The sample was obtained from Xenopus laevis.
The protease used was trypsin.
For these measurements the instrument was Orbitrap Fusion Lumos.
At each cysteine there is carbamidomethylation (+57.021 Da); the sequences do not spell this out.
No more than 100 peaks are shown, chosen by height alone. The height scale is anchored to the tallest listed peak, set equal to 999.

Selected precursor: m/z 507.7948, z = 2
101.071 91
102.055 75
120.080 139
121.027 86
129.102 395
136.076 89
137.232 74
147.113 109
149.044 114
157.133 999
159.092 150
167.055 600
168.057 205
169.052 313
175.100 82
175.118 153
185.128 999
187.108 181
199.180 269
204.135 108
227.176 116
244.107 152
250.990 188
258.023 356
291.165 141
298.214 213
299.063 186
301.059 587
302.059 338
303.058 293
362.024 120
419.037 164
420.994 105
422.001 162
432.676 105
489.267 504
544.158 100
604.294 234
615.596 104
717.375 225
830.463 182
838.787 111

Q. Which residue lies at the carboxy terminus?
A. K = lysine.

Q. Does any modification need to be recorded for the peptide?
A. Nope.

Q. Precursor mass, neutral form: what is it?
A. Applying (m/z − 1.00728) × 2 yields 1013.575 Da.

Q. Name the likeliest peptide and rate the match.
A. LALLDPTSGK 99%

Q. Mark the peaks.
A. y1-H2O 129.10, y1 147.11, a2 157.13, b2 185.13, y2-NH3 187.11, int LL-CO 199.18, y2 204.14, int LL 227.18, y3 291.17, b3 298.21, y5 489.27, y6 604.29, y7 717.38, y8 830.46

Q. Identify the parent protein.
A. Bromodomain and WD repeat-containing protein 3 isoform X1 (brwd3.L, A0A8J0TAV9), residues 999 to 1008.

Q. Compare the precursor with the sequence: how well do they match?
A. The error is -0.7 ppm, given a calculated m/z of 507.7951.

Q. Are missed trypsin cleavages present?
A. Missed sites: 0.